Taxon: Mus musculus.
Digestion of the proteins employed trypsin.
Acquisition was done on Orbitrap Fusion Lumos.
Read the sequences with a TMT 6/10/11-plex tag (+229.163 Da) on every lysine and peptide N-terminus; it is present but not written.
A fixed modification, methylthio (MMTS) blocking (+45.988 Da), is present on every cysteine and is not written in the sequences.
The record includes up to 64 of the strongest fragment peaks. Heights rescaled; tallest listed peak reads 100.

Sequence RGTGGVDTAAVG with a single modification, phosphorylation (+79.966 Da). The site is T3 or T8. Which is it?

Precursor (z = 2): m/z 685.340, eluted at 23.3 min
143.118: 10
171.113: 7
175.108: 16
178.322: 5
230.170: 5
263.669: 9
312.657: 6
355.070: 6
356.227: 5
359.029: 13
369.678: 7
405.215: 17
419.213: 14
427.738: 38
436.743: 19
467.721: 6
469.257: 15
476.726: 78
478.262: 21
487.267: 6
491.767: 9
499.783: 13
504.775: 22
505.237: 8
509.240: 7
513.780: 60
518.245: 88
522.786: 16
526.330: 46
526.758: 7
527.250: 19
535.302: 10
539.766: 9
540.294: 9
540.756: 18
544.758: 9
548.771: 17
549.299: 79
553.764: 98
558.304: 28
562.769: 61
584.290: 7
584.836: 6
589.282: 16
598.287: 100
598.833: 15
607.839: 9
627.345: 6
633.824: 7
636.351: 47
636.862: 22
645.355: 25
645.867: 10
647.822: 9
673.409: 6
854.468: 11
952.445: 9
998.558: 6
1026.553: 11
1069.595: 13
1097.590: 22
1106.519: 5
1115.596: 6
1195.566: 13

The modification is assigned to T3: RGT[+79.9663]GGVDTAAVG. Placement on T3 fits b6++ at 419.213, b7++ at 476.726 and b7 at 952.445; placement on T8 does not.

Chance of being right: 0.99
Fragment ions: int AV-CO at 143.118 | int AV at 171.113 | y2 at 175.108 | whole tag at 230.170 | b6++ at 419.213 | b7-H3PO4++ at 427.738 | b7-H2O++ at 467.721 | b7++ at 476.726 | b8-H3PO4++ at 478.262 | b9-H3PO4++ at 513.780 | b8-H2O++ at 518.245 | b3-H3PO4 at 526.330 | b8++ at 527.250 | b10-H3PO4++ at 549.299 | b9-H2O++ at 553.764 | b9++ at 562.769 | b10-H2O++ at 589.282 | b10++ at 598.287 | b11-H3PO4++ at 598.833 | parent-H3PO4++ at 636.351 | b11++ at 647.822 | b7-H3PO4 at 854.468 | b7 at 952.445 | b9-H3PO4 at 1026.553 | b10-H3PO4 at 1097.590 | b9-H2O at 1106.519 | b10 at 1195.566